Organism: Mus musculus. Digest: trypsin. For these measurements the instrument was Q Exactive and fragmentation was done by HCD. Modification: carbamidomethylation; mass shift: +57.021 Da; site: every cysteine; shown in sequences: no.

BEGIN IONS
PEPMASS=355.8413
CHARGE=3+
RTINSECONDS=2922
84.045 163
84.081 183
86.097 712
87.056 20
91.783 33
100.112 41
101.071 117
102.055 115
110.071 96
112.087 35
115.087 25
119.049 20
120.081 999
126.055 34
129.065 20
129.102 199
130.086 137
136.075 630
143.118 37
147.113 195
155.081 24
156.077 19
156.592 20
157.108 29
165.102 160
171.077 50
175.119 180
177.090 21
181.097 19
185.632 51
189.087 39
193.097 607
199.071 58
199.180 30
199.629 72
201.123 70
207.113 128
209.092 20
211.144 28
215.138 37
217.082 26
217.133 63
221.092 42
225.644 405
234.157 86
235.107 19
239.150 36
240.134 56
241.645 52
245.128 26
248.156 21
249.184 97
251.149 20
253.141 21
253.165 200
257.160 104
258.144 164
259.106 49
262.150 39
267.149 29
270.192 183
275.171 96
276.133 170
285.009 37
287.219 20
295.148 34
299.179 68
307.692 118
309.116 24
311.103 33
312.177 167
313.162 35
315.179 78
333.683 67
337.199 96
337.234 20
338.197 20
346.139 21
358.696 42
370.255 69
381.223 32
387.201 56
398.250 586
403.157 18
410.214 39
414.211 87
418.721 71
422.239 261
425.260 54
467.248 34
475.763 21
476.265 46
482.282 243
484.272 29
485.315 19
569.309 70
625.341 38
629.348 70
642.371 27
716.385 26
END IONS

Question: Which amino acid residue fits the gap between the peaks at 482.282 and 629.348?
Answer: They sit 147.066 apart, and that matches phenylalanine (F) (residue mass 147.068).

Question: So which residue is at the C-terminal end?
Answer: R, that is, arginine.

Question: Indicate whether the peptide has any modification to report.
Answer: Modifications to report: none.

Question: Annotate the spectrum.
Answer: y(1) +R = 175.12; y(2) +H = 312.18; y(2)++ = 156.59; y(3) +I = 425.26; y(4) +G = 482.28; y(4)++ = 241.65; y(5) +F = 629.35; y(5)++ = 315.18; y(6) +S = 716.39; y(6)++ = 358.70; b(2) +GY = 221.09; y(1)-H2O = 157.11; y(2)-NH3 = 295.15; y(7)-H2O++ = 414.21; a(2) = 193.10; internal-ES-CO = 189.09; internal-ES-H2O = 199.07; internal-SF-CO = 207.11; internal-ES = 217.08; internal-SF = 235.11; internal-IH = 251.15; imm(E-H2O) = 84.05; imm(L/I) = 86.10; imm(E) = 102.06; imm(H) = 110.07; imm(R-NH3) = 112.09; imm(F) = 120.08; imm(Y) = 136.08

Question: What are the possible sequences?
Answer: GYESFGIHR
Confidence: very high
Further peaks fit a co-eluting peptide: LRQPFFQK/3 at m/z 355.21, with y(1) = 147.11; b(2) = 270.19; y(2) = 275.17; b(3) = 398.25; y(3) = 422.24; y(4) = 569.31; b(5) = 642.37